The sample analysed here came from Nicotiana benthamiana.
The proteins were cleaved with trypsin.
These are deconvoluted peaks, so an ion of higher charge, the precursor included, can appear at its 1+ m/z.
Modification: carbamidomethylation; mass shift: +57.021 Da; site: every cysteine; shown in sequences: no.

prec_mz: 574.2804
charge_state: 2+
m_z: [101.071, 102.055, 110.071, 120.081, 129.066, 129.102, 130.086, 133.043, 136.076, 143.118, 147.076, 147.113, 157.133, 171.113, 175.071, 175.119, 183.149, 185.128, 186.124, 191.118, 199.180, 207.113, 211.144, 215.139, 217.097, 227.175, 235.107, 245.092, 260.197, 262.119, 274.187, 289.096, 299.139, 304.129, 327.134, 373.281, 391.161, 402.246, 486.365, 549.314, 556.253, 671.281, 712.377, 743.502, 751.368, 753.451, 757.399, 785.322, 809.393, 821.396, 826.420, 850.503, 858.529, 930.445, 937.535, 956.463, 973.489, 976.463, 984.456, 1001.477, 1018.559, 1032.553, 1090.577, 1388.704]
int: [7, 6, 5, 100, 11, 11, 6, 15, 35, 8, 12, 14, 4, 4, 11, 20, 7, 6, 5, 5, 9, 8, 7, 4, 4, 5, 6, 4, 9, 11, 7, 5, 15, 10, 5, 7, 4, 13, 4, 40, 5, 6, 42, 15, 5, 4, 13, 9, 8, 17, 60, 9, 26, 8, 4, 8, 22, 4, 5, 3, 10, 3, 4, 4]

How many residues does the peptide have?
It contains 9 residues.

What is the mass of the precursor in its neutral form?
1146.546 Da, where the mass equals 2 times (m/z − 1.00728).

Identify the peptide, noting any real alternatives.
SSFNYFQVR
Posterior probability: 0.99
Alternative assignments: none found

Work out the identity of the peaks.
175.12 y1 | 274.19 y2 | 402.25 y3 | 549.31 y4 | 712.38 y5 | 826.42 y6 | 973.49 y7 | 175.07 b2 | 809.39 y6-NH3 | 956.46 y7-NH3 | 304.13 b3-H2O | 147.08 a2 | 207.11 internal SF-CO | 217.10 internal SF-H2O | 235.11 internal SF | 262.12 internal FN | 101.07 imm Q | 120.08 imm F | 136.08 imm Y